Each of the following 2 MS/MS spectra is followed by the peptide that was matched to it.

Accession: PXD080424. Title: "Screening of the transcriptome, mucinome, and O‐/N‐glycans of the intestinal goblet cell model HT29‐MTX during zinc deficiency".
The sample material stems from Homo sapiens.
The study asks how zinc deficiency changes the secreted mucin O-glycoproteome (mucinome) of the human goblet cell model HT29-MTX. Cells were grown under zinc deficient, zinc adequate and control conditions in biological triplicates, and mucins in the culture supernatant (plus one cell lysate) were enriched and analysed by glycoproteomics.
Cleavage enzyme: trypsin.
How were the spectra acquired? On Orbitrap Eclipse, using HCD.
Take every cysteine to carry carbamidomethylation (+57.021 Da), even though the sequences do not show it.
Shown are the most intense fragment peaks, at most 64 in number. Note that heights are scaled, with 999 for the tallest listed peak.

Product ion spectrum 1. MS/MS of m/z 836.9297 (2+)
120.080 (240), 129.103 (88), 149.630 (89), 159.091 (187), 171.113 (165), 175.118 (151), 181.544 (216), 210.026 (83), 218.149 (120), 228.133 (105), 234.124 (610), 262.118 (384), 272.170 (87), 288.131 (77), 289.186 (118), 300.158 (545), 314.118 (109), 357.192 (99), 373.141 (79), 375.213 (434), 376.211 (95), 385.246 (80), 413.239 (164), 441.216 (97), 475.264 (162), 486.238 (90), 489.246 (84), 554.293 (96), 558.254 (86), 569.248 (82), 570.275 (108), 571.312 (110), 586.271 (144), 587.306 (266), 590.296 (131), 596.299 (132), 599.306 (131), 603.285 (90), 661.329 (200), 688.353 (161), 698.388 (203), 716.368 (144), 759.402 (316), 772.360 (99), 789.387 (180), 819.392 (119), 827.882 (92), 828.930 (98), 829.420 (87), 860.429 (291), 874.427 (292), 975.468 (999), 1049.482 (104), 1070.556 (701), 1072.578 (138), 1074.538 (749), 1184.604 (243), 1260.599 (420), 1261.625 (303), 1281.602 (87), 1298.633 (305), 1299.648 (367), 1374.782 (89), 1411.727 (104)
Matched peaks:
1070.556: y10+
234.124: a2+
262.118: b2+
1299.648: y12+ iso1
1298.633: y12+
860.429: y8+
1184.604: y11+
120.080: F immonium
661.329: y6+
159.091: W immonium
789.387: y7+
475.264: y4+
596.299: internal PLAQAD
590.296: y5+
218.149: y2+
289.186: y3+
1411.727: y13+
357.192: b3-H2O+
772.360: y7-NH3+
603.285: b5+
129.103: y1-H2O+
489.246: b4+
Leading candidate: NFINNPLAQADWAAK - firm, 99%

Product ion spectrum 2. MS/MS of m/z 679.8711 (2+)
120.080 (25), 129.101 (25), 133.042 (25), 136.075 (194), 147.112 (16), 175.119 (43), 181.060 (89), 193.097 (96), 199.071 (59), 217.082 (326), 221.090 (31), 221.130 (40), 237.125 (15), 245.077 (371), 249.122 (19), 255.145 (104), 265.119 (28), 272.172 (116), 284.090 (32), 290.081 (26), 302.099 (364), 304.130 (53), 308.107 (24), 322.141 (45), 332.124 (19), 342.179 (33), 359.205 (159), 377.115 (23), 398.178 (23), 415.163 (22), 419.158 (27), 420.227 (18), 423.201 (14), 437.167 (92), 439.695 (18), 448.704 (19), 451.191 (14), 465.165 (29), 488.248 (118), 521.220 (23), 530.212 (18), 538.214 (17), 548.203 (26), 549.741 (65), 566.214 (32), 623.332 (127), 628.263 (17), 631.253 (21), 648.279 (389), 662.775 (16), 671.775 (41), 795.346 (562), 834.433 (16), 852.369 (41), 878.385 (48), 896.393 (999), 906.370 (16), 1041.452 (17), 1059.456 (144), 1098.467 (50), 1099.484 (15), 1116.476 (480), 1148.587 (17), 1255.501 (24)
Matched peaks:
623.332: y11++
133.042: C(cam) immonium
129.101: y1-H2O+
420.227: y3+
1148.587: y10+
147.112: y1+
834.433: y7+
Leading candidate: IPGEKDSVICLK - good, 90%
Further peaks fit a co-eluting peptide: DEGYTFCESPR [z=2] - y1+ 175.119, b2+ 245.077, y2+ 272.172, b3+ 302.099, y3+ 359.205, y4+ 488.248, y5+ 648.279, y6+ 795.346, y7+ 896.393, y8+ 1059.456, y9+ 1116.476